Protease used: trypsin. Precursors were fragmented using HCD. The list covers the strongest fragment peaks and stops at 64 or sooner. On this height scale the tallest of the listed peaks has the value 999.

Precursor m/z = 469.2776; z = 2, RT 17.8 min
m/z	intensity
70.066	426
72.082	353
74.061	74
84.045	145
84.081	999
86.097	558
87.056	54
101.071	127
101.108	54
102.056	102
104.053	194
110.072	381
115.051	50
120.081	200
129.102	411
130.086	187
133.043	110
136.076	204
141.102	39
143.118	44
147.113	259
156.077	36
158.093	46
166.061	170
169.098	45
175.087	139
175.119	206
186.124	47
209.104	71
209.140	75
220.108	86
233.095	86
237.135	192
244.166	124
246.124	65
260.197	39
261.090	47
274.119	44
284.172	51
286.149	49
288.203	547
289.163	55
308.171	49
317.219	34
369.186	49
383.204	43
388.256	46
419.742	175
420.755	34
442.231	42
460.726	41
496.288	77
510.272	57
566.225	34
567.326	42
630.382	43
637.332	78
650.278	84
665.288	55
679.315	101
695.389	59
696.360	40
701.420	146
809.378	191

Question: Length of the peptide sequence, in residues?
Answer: Its length is 9 residues.

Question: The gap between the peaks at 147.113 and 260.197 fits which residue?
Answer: The step is 113.084; leucine or isoleucine (L/I) has residue mass 113.084 and matches it.

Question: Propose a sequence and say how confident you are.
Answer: VHALEAGIK [very strong, 99%]

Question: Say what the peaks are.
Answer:
V immonium 72.082
E-H2O immonium 84.045
K-NH3 immonium 84.081
L/I immonium 86.097
K immonium 101.108
E immonium 102.056
H immonium 110.072
y1-H2O+ 129.102
y1-NH3+ 130.086
y1+ 147.113
a2+ 209.140
b2+ 237.135
y2+ 260.197
b3+ 308.171
y3+ 317.219
y4+ 388.256
y8++ 419.742
y6+ 630.382
y7+ 701.420

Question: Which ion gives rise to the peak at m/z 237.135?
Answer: The peak at m/z 237.135 comes from b2+, that is, the first 2 residues (VH), charge 1+.